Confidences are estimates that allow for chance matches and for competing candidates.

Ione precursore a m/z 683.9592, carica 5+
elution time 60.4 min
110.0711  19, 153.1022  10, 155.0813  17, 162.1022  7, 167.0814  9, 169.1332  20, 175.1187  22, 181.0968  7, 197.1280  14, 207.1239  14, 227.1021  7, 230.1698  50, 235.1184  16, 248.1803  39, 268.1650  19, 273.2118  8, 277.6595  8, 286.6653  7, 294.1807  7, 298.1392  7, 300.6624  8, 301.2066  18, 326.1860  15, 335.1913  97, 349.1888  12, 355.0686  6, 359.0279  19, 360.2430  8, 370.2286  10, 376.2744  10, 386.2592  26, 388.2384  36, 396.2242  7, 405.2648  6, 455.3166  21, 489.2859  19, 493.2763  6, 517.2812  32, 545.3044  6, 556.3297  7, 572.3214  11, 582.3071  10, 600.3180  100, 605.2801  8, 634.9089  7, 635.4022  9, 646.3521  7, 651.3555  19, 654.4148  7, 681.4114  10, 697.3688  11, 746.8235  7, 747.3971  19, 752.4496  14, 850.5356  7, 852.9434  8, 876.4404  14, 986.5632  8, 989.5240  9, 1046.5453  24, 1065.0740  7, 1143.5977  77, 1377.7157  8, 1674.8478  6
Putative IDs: {"(tmt)-ASET(ph)PPPVAQPK(tmt)PEAPHPGLETTLQER": "firm"}
PTMs: a TMT 6/10/11-plex tag on the N-terminus, phosphorylation on T4 and a TMT 6/10/11-plex tag on K12
Formula: C142[13C]8H242N37[15N]2O49P
Protein: Coiled-coil and C2 domain-containing protein 1A (CC2D1A, Q6P1N0)
Protein's organism: Homo sapiens
Precursor neutral mass: 3414.760 Da
Residues whose order the peaks leave open: T4-Q10, P11-K12, P13-A15, P16-H17, L24-E26
Peak identities:
m/z 600.3180: b4-98
m/z 1143.5977: y10
m/z 230.1698: tag ion
m/z 388.2384: b2
m/z 517.2812: b3
m/z 1046.5453: y9
m/z 175.1187: y1
m/z 455.3166: int. PK(tmt)
m/z 169.1332: int. PV-28
m/z 110.0711: immonium H
m/z 268.1650: int. PVA
m/z 747.3971: y6
m/z 489.2859: a3
m/z 301.2066: b1
m/z 155.0813: int. PG
m/z 235.1184: int. PH
m/z 752.4496: int. PK(tmt)PEA
m/z 197.1280: int. PV
m/z 876.4404: y7
m/z 207.1239: int. PH-28
m/z 697.3688: b5-98
m/z 370.2286: b2-18
m/z 681.4114: int. PK(tmt)PE
m/z 989.5240: y8
m/z 360.2430: a2
m/z 273.2118: a1
m/z 1377.7157: y12
m/z 654.4148: int. AQPK(tmt)
m/z 396.2242: int. PVAQ
m/z 850.5356: int. PVAQPK(tmt)
m/z 1065.0740: y17^2+
m/z 294.1807: int. PPV
m/z 227.1021: int. PE
m/z 298.1392: int. PEA
m/z 646.3521: y5
m/z 1674.8478: y15
m/z 493.2763: int. PPVAQ
m/z 545.3044: y4

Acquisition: The sample was obtained from Homo sapiens. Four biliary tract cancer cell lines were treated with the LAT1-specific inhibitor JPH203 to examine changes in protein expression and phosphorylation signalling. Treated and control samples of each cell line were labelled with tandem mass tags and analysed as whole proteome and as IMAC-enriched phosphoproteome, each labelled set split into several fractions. Digestion protease: trypsin. MS instrument: Q Exactive.